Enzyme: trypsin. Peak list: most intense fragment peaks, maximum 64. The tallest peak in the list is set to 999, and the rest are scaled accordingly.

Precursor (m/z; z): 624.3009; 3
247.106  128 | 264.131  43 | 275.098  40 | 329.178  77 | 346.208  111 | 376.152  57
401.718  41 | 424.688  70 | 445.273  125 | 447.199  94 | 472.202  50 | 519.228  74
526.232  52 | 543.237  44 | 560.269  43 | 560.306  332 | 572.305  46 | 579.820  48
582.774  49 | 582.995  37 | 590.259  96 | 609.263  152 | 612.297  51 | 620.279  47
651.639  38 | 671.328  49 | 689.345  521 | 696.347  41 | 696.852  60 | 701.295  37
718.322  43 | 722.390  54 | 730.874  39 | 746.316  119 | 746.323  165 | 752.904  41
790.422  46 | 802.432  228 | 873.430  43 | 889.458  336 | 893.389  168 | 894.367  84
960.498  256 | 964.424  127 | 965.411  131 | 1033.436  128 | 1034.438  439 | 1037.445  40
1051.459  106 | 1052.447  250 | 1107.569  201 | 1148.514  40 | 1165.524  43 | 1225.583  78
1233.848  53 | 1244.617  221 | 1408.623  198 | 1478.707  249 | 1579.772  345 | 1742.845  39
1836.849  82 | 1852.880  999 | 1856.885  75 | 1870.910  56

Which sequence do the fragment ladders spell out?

The 3+ precursor ion, m/z 624.3009, has neutral mass 1869.881 Da.

The y ladder begins at 19.018 (water plus a proton) and is read from the C-terminus:
y? 346.208: +327.190 = an unassigned stretch
y? 445.273: +99.065 = V
y? 560.306: +115.033 = D
y? 689.345: +129.039 = E
y? 802.432: +113.087 = L/I
y? 889.458: +87.026 = S
y? 960.498: +71.040 = A
y? 1107.569: +147.071 = F
y? 1244.617: +137.048 = H
y? 1478.707: +234.090 = a gap, perhaps A + Y, or F + S
y? 1579.772: +101.065 = T
y? 1742.845: +163.073 = Y
Last y ion to MH+: 128.04 = Q

Putting the steps together: QYT[234.090 Da]HFASLEDV[327.190 Da]. This is not a full sequence. I and L are not distinguished.

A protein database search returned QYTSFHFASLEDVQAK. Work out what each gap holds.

Gap 234.090 -> SF (234.100)
Gap 327.190 -> QAK (327.191)
Calculated mass 1869.890 Da; observed 1869.881 Da.

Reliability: almost certain, 99%
Ions assigned: y3 (346.208), y4 (445.273), y5 (560.306), y6 (689.345), y7 (802.432), y7^2 (401.718), y8 (889.458), y9 (960.498), y10 (1107.569), y11 (1244.617), y12^2 (696.347), y13 (1478.707), y14 (1579.772), y15 (1742.845), y3-NH3 (329.178), y6-H2O (671.328), y13-H2O^2 (730.874), b2-NH3 (275.098), b3-NH3 (376.152), b5-H2O (609.263), b6-H2O (746.323), b7-H2O (893.389), b7-NH3 (894.367), b7-H2O^2 (447.199), b8-H2O (964.424), b8-NH3 (965.411), b9-H2O (1051.459), b9-NH3 (1052.447), b9-H2O^2 (526.232), b10-NH3 (1165.524), b10-H2O^2 (582.774), b12-H2O (1408.623), a2 (264.131), internal EDVQ (472.202), y12^2 isotope (696.852)